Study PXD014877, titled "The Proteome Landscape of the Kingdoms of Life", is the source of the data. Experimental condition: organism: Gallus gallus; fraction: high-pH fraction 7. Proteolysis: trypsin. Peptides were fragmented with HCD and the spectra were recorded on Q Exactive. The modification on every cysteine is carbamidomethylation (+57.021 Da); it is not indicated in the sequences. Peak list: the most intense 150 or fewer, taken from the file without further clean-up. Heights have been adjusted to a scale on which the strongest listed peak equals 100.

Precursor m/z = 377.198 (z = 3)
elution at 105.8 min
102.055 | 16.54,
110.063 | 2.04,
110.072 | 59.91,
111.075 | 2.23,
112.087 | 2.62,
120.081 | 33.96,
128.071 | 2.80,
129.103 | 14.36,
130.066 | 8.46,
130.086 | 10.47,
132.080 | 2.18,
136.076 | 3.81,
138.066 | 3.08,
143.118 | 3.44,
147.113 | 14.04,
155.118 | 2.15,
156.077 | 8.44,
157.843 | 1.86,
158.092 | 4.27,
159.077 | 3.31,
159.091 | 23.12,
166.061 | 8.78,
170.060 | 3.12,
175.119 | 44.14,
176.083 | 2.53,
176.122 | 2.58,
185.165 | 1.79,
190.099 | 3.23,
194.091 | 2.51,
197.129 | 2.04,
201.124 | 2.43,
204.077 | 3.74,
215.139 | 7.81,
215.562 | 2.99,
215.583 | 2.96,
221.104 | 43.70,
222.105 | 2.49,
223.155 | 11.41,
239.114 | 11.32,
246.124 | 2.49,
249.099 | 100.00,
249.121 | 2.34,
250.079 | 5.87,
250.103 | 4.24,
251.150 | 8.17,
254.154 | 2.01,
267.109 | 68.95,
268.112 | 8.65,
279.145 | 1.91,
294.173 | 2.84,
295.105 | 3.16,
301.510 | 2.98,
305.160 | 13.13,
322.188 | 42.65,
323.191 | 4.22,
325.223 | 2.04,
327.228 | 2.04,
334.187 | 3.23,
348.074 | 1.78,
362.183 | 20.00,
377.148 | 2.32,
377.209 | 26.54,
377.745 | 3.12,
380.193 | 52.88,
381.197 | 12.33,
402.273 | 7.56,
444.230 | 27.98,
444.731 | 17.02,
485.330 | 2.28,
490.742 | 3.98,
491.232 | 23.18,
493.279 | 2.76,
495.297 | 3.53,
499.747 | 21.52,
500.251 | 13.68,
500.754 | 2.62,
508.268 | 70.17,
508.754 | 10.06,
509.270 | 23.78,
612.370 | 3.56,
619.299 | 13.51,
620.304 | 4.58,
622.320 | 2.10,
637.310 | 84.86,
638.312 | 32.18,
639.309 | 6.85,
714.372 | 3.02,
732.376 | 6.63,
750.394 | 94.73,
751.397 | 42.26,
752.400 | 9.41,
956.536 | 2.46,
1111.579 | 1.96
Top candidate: IEHIEWFR, 99%
Chemical formula: C54H76N14O13; Calculated mass: 1128.5716 Da; Backbone bonds with an ion: 7 of 7; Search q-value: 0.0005; From protein: Small ribosomal subunit protein mS31 (MRPS31, A0A8V0XHK5); Residues: 343-350; Taxon: Gallus gallus; Order not fixed by the main ion series: none
Annotated peaks:
102.055	immonium E
110.072	immonium H
111.075	immonium H iso1
112.087	immonium R-NH3
120.081	immonium F
158.092	y1-NH3
159.091	immonium W
175.119	y1
176.122	y1 iso1
215.139	a2
223.155	HI-CO internal
239.114	EH-CO internal
246.124	y3-NH3^2+
249.099	EH-H2O internal
250.103	EH-H2O internal iso1
251.150	HI internal
267.109	EH internal
268.112	EH internal iso1
305.160	y2-NH3
322.188	y2
323.191	y2 iso1
362.183	b3-H2O
380.193	b3
381.197	b3 iso1
444.230	y6^2+
444.731	y6^2+ iso1
493.279	b4
499.747	y7-H2O^2+
500.251	y7-H2O^2+ iso1
500.754	y7-H2O^2+ iso2
508.268	y3
508.754	y7^2+
509.270	y3 iso1
619.299	y4-H2O
620.304	y4-H2O iso1
622.320	b5
637.310	y4
638.312	y4 iso1
750.394	y5
751.397	y5 iso1
752.400	y5 iso2